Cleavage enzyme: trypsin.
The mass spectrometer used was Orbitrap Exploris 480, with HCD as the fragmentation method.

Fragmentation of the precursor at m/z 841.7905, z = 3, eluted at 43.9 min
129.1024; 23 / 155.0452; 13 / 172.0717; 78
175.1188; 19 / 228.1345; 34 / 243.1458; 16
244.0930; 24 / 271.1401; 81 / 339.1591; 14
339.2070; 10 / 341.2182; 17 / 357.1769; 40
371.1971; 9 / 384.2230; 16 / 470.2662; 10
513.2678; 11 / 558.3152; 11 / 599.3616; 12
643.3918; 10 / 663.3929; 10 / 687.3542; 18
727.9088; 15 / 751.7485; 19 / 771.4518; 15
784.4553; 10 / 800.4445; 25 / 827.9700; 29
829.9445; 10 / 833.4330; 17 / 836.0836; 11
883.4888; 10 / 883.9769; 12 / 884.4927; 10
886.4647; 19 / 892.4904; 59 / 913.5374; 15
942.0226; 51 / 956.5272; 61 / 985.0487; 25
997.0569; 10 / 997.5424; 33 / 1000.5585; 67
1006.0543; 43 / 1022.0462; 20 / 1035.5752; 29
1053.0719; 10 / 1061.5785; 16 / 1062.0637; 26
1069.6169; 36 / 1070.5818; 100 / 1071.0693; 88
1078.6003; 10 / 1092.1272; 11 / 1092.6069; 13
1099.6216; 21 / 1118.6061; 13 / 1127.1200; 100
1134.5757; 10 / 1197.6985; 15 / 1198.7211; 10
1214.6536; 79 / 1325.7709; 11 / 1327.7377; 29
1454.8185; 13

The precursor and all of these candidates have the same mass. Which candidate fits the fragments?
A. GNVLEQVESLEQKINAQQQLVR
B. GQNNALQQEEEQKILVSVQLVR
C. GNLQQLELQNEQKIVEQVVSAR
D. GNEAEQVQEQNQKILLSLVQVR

Answer: A, GNVLEQVESLEQKINAQQQLVR. Tally of matched b and y ions: 22 for A, 1 for B, 2 for C and 3 for D.

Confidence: 99%
Explained peaks: {"y1": 175.1188, "y5": 643.3918, "y6": 771.4518, "y8": 956.5272, "y9": 1069.6169, "y10": 1197.6985, "y10++": 599.3616, "y11": 1325.7709, "y11++": 663.3929, "y12": 1454.8185, "y12++": 727.9088, "y13++": 784.4553, "y14++": 827.9700, "y15++": 892.4904, "y16++": 942.0226, "y17++": 1006.0543, "y18++": 1070.5818, "y19++": 1127.1200, "y19+++": 751.7485, "b2": 172.0717, "b3": 271.1401, "b4": 384.2230, "b5": 513.2678, "y15-H2O++": 883.4888, "y15-NH3++": 883.9769, "y17-H2O++": 997.0569, "y17-NH3++": 997.5424, "y18-H2O++": 1061.5785, "y18-NH3++": 1062.0637, "y19-NH3++": 1118.6061, "b2-NH3": 155.0452, "a3": 243.1458, "int QV": 228.1345, "int QLV": 341.2182, "int LEQ": 371.1971}
Apparently also in the isolation window: ENLIDVSLLEFHVR, charge 2, m/z 842.46; its peaks: b2 244.0930, b3 357.1769, b4 470.2662, y4 558.3152, y6 800.4445, y8 1000.5585, y10 1214.6536, y11 1327.7377